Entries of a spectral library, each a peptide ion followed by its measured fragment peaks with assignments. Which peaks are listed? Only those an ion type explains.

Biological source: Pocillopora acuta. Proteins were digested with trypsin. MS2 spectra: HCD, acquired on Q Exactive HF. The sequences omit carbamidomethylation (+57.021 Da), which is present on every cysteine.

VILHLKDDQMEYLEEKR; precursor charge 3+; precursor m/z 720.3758
175.119 <714> y1+; 185.165 <999> a2+; 213.160 <886> b2+; 223.155 <176> int. LH-CO;
232.111 <201> int. QM-CO; 251.151 <442> int. LH; 260.106 <296> int. QM; 303.213 <344> y2+;
364.233 <175> int. ILH; 432.255 <221> y3+; 463.301 <192> b4+; 561.300 <480> y4+;
674.384 <610> y5+; 743.371 <276> b12++; 792.373 <317> y12++; 837.446 <939> y6+;
848.911 <340> y13++; 917.444 <469> y14++; 966.484 <844> y7+; 973.997 <522> y15++;
1097.528 <406> y8+; 1455.642 <175> y11+
Chance of being right: 99%

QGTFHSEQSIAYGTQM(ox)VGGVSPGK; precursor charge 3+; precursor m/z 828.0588
185.128 <153> int. IA; 204.134 <199> y2+; 284.160 <106> y3-NH3+; 301.187 <999> y3+;
388.218 <764> y4+; 492.712 <343> b9-H2O++; 501.717 <333> b9++; 549.255 <113> b10-H2O++;
558.268 <214> b10++; 593.778 <105> b11++; 601.331 <661> y7+; 641.267 <97> b6-NH3+;
700.405 <440> y8+; 809.362 <97> b15-H2O++; 847.432 <329> y9+; 883.365 <97> b16-NH3++;
898.374 <212> b8-NH3+; 915.405 <190> b8+; 975.481 <131> y10+; 984.416 <212> b9-H2O+;
985.389 <266> b9-NH3+; 998.461 <106> b19++; 1002.422 <217> b9+; 1076.525 <170> y11+;
1097.485 <181> b10-H2O+; 1098.491 <260> b10-NH3+; 1115.524 <278> b10+; 1133.552 <391> y12+;
1168.528 <173> b23++; 1169.533 <470> b11-NH3+; 1186.545 <357> b11+; 1296.611 <212> y13+;
1332.569 <199> b12-NH3+; 1349.620 <243> b12+; 1367.651 <221> y14+
Chance of being right: 99%

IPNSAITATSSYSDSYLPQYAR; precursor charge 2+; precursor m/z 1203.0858
175.119 <72> y1+; 183.149 <55> a2+; 211.144 <70> b2+; 212.103 <161> int. PN;
246.156 <61> y2+; 273.118 <44> int. NSA; 281.124 <80> int. PNS-H2O; 299.135 <215> int. PNS;
325.186 <65> b3+; 370.172 <417> int. PNSA; 409.220 <67> y3+; 412.219 <97> b4+;
455.261 <217> a5+; 465.246 <253> b5-H2O+; 466.235 <110> b5-NH3+; 483.256 <732> b5+;
568.348 <175> a6+; 578.332 <39> b6-H2O+; 579.315 <39> b6-NH3+; 584.305 <82> int. PNSAIT;
596.340 <252> b6+; 617.304 <94> y5-NH3+; 634.330 <983> y5+; 679.378 <86> b7-H2O+;
697.388 <62> b7+; 747.415 <170> y6+; 750.413 <42> b8-H2O+; 768.427 <73> b8+;
851.464 <51> b9-H2O+; 910.480 <73> y7+; 997.509 <452> y8+; 1112.533 <95> y9+;
1138.037 <43> y21-NH3++; 1194.583 <75> prec-NH3++; 1199.570 <264> y10+; 1362.633 <221> y11+;
1449.666 <294> y12+; 1536.698 <491> y13+; 1637.745 <658> y14+; 1690.771 <41> y15-H2O+;
1708.784 <503> y15+; 1791.830 <76> y16-H2O+; 1809.840 <999> y16+; 1922.924 <339> y17+;
1993.953 <112> y18+; 2080.987 <87> y19+; 2195.031 <97> y20+
Chance of being right: 99%